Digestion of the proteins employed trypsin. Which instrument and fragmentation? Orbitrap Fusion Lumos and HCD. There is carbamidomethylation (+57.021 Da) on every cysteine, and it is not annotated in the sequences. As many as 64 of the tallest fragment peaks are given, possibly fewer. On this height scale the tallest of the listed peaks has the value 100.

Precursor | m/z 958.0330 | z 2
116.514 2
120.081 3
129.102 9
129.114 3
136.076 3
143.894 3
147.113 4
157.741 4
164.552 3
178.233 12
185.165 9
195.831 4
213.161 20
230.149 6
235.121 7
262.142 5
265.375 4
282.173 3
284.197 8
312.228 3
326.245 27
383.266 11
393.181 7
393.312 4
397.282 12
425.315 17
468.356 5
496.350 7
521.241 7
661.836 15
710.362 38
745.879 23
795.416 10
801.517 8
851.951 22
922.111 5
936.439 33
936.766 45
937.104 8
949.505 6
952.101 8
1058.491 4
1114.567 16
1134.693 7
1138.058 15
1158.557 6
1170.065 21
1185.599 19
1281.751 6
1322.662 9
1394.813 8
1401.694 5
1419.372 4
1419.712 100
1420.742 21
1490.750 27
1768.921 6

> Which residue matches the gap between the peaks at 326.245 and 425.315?
The gap amounts to 99.070; the matching residue is valine (V) at residue mass 99.068.

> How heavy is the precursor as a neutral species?
The value is 1914.051 Da, the product of (m/z − 1.00728) and 2.

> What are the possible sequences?
LVLVAPHAGYIFIQMDK
Estimated confidence: 99%

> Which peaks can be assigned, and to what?
1419.712: y12 | 710.362: y12^2 | 326.245: b3 | 1490.750: y13 | 745.879: y13^2 | 851.951: y15^2 | 213.161: b2 | 1185.599: y10 | 425.315: b4 | 1114.567: y9 | 661.836: y11^2 | 383.266: VLVA internal | 795.416: y14^2 | 129.102: y1-H2O | 1322.662: y11 | 185.165: a2 | 1394.813: b13 | 284.197: LVA internal | 496.350: b5 | 521.241: y4 | 235.121: PH internal | 393.181: y3 | 1281.751: b12 | 468.356: a5 | 1401.694: y12-H2O | 262.142: y2 | 147.113: y1 | 312.228: VLV internal | 136.076: immonium Y | 120.081: immonium F

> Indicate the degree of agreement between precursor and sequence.
+4.0 ppm, based on a calculated m/z of 958.0291.

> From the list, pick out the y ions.
y1, y2, y3, y4, y9, y10, y11, y12, y13, y14 and y15.